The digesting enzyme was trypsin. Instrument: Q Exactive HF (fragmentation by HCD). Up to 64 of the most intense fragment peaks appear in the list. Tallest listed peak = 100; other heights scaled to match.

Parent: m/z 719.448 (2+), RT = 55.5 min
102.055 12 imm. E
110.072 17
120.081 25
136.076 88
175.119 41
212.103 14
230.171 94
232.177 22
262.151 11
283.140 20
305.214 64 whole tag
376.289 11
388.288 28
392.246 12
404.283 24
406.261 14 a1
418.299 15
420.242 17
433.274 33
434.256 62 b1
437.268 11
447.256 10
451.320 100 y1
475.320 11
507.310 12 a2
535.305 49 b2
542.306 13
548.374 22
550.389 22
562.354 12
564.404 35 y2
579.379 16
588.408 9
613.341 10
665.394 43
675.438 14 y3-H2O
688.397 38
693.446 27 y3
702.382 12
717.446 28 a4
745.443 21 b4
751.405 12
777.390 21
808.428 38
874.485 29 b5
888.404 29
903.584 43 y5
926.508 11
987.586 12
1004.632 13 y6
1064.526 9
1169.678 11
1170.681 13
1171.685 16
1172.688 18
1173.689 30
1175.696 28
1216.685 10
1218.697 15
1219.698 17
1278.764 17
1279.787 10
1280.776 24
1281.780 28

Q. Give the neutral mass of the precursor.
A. The calculation (m/z − 1.00728) × 2 returns 1436.881 Da.

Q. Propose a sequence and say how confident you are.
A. [TMTpro]-ETPIELK[TMTpro]
Estimated confidence: 95%

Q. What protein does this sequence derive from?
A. 3-hydroxyacyl-[acyl-carrier-protein] dehydratase (At2g22230, Q9SIE3), residues 62 to 68 (other genes whose proteins hold it: 3).

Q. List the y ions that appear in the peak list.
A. y1, y2, y3, y5 and y6.